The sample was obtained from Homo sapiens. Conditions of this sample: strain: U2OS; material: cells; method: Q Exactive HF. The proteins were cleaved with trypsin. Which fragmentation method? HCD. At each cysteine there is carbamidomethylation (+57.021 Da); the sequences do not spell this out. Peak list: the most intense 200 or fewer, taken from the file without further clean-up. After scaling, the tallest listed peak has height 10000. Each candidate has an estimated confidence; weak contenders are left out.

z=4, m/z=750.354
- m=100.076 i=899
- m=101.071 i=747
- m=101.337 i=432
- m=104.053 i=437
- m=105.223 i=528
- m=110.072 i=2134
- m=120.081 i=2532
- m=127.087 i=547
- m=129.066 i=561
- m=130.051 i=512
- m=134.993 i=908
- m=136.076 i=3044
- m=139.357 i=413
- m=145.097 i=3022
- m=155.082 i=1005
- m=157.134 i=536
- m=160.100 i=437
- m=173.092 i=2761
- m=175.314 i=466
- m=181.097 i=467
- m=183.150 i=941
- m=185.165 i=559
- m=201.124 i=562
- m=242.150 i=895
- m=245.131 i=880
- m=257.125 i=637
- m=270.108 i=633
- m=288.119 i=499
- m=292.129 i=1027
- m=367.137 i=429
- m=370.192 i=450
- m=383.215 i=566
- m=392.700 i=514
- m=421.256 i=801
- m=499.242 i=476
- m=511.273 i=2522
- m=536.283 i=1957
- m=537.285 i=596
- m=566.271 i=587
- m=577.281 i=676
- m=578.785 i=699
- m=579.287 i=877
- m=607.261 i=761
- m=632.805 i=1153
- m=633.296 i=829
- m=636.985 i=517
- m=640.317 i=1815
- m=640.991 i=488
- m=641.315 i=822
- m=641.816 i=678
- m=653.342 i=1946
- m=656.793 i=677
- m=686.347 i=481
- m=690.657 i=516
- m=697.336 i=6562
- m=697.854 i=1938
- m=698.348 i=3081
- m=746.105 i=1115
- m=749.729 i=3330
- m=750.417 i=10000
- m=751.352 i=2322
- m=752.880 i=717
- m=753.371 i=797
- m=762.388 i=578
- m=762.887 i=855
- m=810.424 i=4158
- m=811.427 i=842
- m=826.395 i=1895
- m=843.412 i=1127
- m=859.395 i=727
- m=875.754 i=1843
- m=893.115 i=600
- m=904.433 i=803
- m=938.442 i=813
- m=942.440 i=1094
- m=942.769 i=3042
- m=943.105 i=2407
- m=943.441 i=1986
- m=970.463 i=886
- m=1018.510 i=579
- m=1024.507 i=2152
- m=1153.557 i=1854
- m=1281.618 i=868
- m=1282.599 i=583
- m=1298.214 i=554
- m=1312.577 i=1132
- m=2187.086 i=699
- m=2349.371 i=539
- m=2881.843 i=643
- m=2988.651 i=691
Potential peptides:
1. ATDSFSGRFEDVYQLQEDVLGEGAHAR with an M+1 precursor (prob. 85%)
2. ATDSFSGRFEDVYQ[Deamidated]LQEDVLGEGAHAR (prob. 5%)
Deamidation and a 13C precursor both add about 1 Da.
Modified residues: none
Formula: C129H193N37O46
Matched intensity: 51%
Protein match: MAP kinase-interacting serine/threonine-protein kinase 2 (MKNK2, Q9HBH9)
Species: Homo sapiens
Precursor neutral mass: 2997.387 Da (M+1 peak)
Residues the ladder does not order: A1-T2, S4-D11, Y13-Q14, D18-V19, G23-A24, H25-R27
Ions assigned (first sequence):
383.215 → y3
511.273 → y5
640.317 → y6
697.336 → y7
810.424 → y8
1024.507 → y10
1153.557 → y11
577.281 → y11++
1281.618 → y12
697.854 → y13++
843.412 → y15++
942.440 → y25+++
173.092 → b2
288.119 → b3
607.261 → b11++
1312.577 → b12
656.793 → b12++
632.805 → y12-NH3++
752.880 → y14-H2O++
753.371 → y14-NH3++
155.082 → b2-H2O
270.108 → b3-H2O
145.097 → a2
129.066 → internal-GA
242.150 → internal-QL
292.129 → internal-YQ
101.071 → immonium Q
110.072 → immonium H
120.081 → immonium F
136.076 → immonium Y
641.315 → y6 isotope
811.427 → y8 isotope
942.769 → y25+++ isotope
943.105 → y25+++ 2nd isotope
943.441 → y25+++ 3rd isotope